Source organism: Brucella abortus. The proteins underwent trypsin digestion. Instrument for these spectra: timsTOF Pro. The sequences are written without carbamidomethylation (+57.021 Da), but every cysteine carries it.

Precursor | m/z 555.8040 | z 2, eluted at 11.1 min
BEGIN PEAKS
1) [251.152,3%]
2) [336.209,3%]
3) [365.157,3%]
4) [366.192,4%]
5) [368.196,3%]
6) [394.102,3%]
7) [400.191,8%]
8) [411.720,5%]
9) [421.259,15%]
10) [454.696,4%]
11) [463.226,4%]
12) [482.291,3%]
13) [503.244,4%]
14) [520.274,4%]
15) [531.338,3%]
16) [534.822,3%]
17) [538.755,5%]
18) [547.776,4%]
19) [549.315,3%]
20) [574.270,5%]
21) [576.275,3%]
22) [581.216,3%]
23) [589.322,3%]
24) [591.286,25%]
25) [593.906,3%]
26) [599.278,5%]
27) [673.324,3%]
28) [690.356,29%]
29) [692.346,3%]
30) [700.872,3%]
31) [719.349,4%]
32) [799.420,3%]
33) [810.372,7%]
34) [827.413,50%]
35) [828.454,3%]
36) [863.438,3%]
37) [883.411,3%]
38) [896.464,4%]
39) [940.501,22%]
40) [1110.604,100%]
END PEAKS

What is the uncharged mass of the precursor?
1109.593 Da [(m/z − 1.00728) × 2].

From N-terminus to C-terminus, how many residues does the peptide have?
Peptide length = 10 residues.

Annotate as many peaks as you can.
parent = 1110.604, y7 = 827.413, y6 = 690.356, y5 = 591.286, y8 = 940.501, b4 = 421.259, y7-17 = 810.372, b8^2 = 411.720, y4 = 463.226, internal-IH = 251.152, y6-17 = 673.324

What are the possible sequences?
{"AVIHVQSSNR": 0.99}

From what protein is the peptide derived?
ClpA, ATP-dependent Clp protease, ATP-binding subunit ClpA (clpA, Q57CX0), residues 92 to 101.

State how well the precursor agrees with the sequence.
Calculated m/z: 555.8044; error: -0.6 ppm.